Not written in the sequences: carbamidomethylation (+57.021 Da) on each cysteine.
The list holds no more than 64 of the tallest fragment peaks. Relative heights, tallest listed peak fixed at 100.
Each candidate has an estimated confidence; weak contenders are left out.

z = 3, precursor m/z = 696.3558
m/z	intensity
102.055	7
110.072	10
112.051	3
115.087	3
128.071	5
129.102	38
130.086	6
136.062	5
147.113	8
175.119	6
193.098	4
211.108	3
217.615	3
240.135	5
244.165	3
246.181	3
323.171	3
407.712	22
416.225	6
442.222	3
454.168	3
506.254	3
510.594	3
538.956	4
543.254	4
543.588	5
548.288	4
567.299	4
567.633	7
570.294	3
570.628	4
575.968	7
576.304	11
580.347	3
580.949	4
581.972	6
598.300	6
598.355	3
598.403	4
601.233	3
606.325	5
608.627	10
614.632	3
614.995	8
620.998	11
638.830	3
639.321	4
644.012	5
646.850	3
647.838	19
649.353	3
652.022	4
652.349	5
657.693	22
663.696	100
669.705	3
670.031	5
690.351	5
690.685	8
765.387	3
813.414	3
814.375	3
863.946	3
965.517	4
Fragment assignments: no assignments
Top candidate: none found
Precursor neutral mass: 2086.046 Da

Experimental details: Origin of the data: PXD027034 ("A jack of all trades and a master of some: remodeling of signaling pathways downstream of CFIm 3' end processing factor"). Sample origin: Homo sapiens. Recorded for this sample: material: cultured cells (cell line). Acquired on Q Exactive HF.